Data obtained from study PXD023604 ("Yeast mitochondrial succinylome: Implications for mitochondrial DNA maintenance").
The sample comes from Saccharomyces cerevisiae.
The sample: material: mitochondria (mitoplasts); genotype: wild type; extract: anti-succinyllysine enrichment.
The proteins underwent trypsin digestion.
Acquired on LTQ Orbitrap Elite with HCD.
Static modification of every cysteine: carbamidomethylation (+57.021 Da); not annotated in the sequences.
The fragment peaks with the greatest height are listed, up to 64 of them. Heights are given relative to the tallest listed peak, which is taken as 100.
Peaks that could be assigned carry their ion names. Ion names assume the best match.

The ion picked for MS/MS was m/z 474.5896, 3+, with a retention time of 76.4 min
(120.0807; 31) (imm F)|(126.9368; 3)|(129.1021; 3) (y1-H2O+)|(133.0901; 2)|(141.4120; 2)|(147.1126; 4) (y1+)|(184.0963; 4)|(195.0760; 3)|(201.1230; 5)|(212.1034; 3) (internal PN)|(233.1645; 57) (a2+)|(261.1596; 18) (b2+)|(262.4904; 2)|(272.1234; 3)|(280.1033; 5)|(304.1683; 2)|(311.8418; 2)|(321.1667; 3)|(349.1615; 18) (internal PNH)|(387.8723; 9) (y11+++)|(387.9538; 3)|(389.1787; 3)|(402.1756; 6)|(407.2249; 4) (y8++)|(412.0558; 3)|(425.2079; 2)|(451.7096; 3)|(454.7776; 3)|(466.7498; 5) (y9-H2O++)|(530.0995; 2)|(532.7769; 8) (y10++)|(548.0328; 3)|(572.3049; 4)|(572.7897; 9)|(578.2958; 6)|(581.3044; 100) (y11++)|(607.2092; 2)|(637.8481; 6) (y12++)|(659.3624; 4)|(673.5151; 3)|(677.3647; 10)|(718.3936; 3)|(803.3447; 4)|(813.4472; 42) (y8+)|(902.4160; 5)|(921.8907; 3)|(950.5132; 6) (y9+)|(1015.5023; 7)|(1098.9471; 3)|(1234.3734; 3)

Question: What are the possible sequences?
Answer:
1) FLPNHPGGQDVIK (confident, 99%)